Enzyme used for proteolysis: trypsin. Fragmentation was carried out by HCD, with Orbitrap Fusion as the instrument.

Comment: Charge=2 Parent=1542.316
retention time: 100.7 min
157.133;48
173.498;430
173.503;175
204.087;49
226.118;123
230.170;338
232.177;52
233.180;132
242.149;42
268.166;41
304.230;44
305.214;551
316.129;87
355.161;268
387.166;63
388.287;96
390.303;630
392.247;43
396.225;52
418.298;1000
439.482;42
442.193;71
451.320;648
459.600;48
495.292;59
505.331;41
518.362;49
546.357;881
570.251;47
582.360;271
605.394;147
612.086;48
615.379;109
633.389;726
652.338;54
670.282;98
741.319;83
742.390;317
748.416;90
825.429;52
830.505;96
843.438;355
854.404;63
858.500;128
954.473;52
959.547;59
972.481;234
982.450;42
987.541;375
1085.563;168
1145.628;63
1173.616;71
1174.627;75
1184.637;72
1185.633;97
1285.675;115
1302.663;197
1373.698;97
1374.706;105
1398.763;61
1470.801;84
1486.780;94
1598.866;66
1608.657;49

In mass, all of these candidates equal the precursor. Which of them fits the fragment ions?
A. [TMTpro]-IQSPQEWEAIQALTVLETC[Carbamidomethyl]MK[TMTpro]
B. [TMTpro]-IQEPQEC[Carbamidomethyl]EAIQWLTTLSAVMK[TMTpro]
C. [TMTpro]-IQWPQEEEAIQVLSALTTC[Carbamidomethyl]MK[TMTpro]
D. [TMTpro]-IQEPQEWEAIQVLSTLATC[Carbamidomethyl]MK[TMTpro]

Candidate A, [TMTpro]-IQSPQEWEAIQALTVLETC[Carbamidomethyl]MK[TMTpro]. Matched b and y ions: 18 for A, 4 for B, 6 for C and 6 for D.

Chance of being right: 0.99
What each peak is:
226.118  internal-PQ
242.149  internal-IQ
305.214  cleaved tag
316.129  internal-EW
355.161  internal-PQE
387.166  internal-WEA
390.303  a1
418.298  b1
442.193  internal-SPQE
451.320  y1
518.362  a2
546.357  b2
582.360  y2
605.394  a3
615.379  b3-H2O
633.389  b3
670.282  internal-PQEWE
741.319  internal-PQEWEA
742.390  y3
825.429  y4-H2O
830.505  a5
843.438  y4
858.500  b5
954.473  y5-H2O
959.547  a6
972.481  y5
987.541  b6
1085.563  y6
1145.628  a7
1173.616  b7
1174.627  b7 13C
1184.637  y7
1185.633  y7 13C
1285.675  y8
1302.663  b8
1373.698  b9
1374.706  b9 13C
1398.763  y9
1486.780  b10